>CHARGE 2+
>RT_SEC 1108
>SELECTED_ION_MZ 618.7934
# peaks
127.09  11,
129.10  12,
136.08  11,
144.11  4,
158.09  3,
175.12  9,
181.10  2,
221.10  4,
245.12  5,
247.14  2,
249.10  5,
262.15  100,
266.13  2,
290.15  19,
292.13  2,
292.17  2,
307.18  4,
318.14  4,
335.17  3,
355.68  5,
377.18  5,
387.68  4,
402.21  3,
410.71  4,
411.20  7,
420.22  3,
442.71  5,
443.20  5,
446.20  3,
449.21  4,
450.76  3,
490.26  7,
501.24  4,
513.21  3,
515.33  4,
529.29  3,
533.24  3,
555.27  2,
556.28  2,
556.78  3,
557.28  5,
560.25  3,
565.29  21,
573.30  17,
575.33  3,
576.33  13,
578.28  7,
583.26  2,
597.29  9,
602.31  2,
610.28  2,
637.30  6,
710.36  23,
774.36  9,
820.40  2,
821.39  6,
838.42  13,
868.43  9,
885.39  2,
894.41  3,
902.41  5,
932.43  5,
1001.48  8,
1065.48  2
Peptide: K[Carbamyl]YQHM[Oxidation]LDSR
Certainty: strong
Lower-ranked matches: [Carbamyl]-KYQHM[Oxidation]LDSR, very weak
Modifications: carbamylation on K1 and oxidation on M5 | Calculated mass: 1235.5717 Da | Mass error: +0.4 ppm | Bond coverage: 8 of 8 | Protein: Eukaryotic translation initiation factor 3 subunit B (PTSG_00926, F2TXW4) | Protein's organism: Salpingoeca rosetta | Order not fixed by the main ion series: none
Fragment matches, assuming the first: 136.08 [immonium Y], 144.11 [a1], 158.09 [y1-NH3], 175.12 [y1], 245.12 [y2-NH3], 262.15 [y2], 266.13 [QH internal], 292.13 [YQ internal], 307.18 [a2], 318.14 [b2-NH3], 335.17 [b2], 355.68 [y6-CH4SO++], 377.18 [y3], 387.68 [y6++], 442.71 [y7-H2O++], 443.20 [y7-NH3++], 446.20 [b3-NH3], 490.26 [y4], 501.24 [y8-CH4SO++], 513.21 [HM[Oxidation]LD internal], 533.24 [y8++], 573.30 [y5-CH4SO], 583.26 [b4-NH3], 610.28 [precursor-NH3++], 637.30 [y5], 710.36 [y6-CH4SO], 774.36 [y6], 838.42 [y7-CH4SO], 885.39 [y7-NH3], 902.41 [y7], 1001.48 [y8-CH4SO], 1065.48 [y8]

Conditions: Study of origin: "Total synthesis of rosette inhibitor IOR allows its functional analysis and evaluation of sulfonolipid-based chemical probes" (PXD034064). Digested with trypsin.